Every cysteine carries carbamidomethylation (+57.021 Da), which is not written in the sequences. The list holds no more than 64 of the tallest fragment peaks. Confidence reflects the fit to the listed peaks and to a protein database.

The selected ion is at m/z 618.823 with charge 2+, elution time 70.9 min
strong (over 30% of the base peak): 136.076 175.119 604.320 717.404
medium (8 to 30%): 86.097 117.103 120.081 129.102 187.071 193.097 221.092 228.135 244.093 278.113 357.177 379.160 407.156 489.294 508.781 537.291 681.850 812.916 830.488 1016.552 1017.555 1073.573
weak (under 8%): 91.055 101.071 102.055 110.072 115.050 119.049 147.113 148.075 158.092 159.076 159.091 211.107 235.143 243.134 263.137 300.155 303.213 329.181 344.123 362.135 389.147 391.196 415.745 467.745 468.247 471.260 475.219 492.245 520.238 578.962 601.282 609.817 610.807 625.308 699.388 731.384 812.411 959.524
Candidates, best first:
* YGGELIDWKR - almost certain
Intensity explained: 77%
Bonds covered: 9 of 9
Protein: Lysozyme (NEMVEDRAFT_v1g242983, A7S5E7)
Organism: Nematostella vectensis
Ion assignments: 175.119: y1; 303.213: y2; 489.294: y3; 604.320: y4; 717.404: y5; 830.488: y6; 415.745: y6 2+; 959.524: y7; 1016.552: y8; 508.781: y8 2+; 1073.573: y9; 537.291: y9 2+; 221.092: b2; 278.113: b3; 407.156: b4; 520.238: b5; 158.092: y1-NH3; 699.388: y5-H2O; 471.260: y7-H2O 2+; 389.147: b4-H2O; 193.097: a2; 379.160: a4; 492.245: a5; 609.817: precursor-H2O 2+; 115.050: internal GG; 159.076: internal GE-CO; 187.071: internal GE; 243.134: internal EL; 244.093: internal GGE; 300.155: internal GEL; 357.177: internal GGEL; 86.097: imm. L/I; 102.055: imm. E; 136.076: imm. Y; 159.091: imm. W; 1017.555: y8 M+1

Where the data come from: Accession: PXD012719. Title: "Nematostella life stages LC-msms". Organism: Nematostella vectensis. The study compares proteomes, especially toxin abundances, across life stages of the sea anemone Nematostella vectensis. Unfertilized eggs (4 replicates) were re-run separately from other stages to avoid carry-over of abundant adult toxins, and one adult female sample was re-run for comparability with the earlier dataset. The proteins had been digested by trypsin. Acquired on Q Exactive with HCD.